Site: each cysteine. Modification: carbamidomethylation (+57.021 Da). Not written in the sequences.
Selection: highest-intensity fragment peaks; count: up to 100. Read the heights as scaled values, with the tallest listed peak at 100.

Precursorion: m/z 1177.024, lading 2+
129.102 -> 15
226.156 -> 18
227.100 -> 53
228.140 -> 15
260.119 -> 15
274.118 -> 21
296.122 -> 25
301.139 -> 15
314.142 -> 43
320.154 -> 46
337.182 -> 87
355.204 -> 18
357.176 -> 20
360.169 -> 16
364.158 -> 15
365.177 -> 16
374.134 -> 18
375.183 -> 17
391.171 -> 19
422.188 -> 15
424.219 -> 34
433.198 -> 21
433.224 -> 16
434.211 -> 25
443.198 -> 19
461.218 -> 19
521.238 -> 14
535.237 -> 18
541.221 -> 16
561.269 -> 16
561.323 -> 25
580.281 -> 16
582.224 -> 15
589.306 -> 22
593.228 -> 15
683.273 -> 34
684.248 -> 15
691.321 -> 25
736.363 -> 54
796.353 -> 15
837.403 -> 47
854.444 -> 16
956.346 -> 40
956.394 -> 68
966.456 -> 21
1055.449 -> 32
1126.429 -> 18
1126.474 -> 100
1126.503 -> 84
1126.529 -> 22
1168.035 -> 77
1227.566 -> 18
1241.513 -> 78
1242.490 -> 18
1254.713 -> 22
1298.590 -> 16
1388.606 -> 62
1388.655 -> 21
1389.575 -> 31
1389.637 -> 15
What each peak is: {"y3 +CSR": 422.188, "y4 +C": 582.224, "y5 +T": 683.273, "y6 +L": 796.353, "y8 +VC": 1055.449, "y9 +A": 1126.474, "y10 +D": 1241.513, "y15++": 956.394, "b2 +KP": 226.156, "b3 +E": 355.204, "b5 +SF": 589.306, "b6 +F": 736.363, "b7 +T": 837.403, "b10 +QFD": 1227.566, "b11 +A": 1298.590, "b16++": 966.456, "b3-H2O": 337.182, "b4-H2O": 424.219, "prec-H2O++": 1168.035}
Candidates, best first:
* KPESFFTQFDAVCLTCCSR, probability 99%
PTMs: only the fixed ones; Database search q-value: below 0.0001; From protein: SUMO-activating enzyme subunit 1 (SAE1, Q9UBE0); Location: 118-136; Species: Homo sapiens; Measured neutral mass: 2352.033 Da

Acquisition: Derived from Homo sapiens. Experimental condition: material: induced pluripotent stem cells; strain: 32R1-P32. Digestion protease: trypsin. Instrument for these spectra: TripleTOF 5600.